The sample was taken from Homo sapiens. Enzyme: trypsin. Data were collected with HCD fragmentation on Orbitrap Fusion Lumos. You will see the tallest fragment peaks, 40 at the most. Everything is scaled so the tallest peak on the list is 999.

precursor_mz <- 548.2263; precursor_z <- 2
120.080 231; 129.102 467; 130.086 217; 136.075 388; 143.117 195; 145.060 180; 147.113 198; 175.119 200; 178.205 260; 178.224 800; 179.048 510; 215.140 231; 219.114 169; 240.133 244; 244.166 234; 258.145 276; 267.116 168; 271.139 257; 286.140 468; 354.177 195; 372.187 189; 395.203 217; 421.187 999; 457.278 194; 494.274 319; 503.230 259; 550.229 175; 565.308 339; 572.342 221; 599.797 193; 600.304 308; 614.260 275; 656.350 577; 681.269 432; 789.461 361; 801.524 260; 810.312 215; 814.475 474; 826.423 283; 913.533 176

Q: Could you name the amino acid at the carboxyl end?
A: C (cysteine).

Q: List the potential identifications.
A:
1. DGLEMEK[+114.0429]C[+57.0215] 0.99

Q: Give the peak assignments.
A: 179.048 y1; 421.187 y2; 550.229 y3; 681.269 y4; 810.312 y5; 286.140 b3; 145.060 a2; 258.145 a3; 503.230 int(MEK[+114.0429])

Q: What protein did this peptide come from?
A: Translationally-controlled tumor protein (TPT1, P13693), residues 165 to 172.